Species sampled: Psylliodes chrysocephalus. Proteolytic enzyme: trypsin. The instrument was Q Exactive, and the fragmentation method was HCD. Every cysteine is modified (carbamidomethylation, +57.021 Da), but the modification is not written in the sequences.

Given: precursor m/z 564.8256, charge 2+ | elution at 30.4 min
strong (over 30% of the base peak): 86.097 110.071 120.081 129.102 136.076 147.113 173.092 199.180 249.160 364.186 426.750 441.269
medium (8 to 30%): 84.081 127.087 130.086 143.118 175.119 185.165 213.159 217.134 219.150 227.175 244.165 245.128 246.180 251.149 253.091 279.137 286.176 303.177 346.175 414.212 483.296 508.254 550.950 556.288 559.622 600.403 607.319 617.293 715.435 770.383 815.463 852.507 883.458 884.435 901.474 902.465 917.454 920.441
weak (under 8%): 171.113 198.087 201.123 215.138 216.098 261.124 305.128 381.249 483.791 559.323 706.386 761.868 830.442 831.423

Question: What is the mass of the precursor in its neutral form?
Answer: With 1.00728 as the proton mass, (m/z − 1.00728) × 2 = 1127.637 Da.

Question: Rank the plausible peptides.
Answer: YLHDALGIVK
ID confidence: 0.99

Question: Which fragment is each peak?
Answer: 84.081 Imm-K-NH3, 86.097 Imm-L/I, 110.071 Imm-H, 129.102 y1-H2O, 130.086 y1-NH3, 136.076 Imm-Y, 147.113 y1, 246.180 y2, 249.160 a2, 414.212 b3, 426.750 y8(2+), 483.296 y9(2+), 600.403 y6, 715.435 y7, 770.383 b7, 852.507 y8, 883.458 b8

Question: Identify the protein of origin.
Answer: Vacuolar protein sorting-associated protein 35 (PSYICH_LOCUS8854, A0A9P0GF31), residues 17 to 26.